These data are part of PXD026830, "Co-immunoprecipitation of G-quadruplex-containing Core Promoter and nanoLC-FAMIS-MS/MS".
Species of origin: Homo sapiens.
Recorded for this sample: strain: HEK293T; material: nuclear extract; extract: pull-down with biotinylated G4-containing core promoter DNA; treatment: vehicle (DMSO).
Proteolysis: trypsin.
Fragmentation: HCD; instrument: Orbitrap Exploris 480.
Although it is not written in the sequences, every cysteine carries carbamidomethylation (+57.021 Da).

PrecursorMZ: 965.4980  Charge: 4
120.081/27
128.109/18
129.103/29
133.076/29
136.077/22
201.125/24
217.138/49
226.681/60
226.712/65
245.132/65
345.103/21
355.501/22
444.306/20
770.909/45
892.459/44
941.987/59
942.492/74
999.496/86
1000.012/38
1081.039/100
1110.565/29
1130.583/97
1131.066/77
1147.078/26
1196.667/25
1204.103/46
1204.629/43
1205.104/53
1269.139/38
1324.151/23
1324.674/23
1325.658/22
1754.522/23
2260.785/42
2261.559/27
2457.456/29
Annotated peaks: {"444.306": "y3 +LRR", "770.909": "y13²⁺", "892.459": "y15²⁺ +QD", "941.987": "y16²⁺ +V", "999.496": "y17²⁺ +D", "1081.039": "y18²⁺ +Y", "1130.583": "y19²⁺ +V", "1204.103": "y20²⁺ +F", "1196.667": "b11", "120.081": "F immonium", "136.077": "Y immonium", "942.492": "y16²⁺+i"}
Candidate: KLNGPNQLMSLQQFVYDVQDQLNPLASEEDLRR (confidence 0.90)
Elemental formula: C167H268N48O55S; Precursor error: +6.7 ppm; Matched intensity: 42%; Taxon: Homo sapiens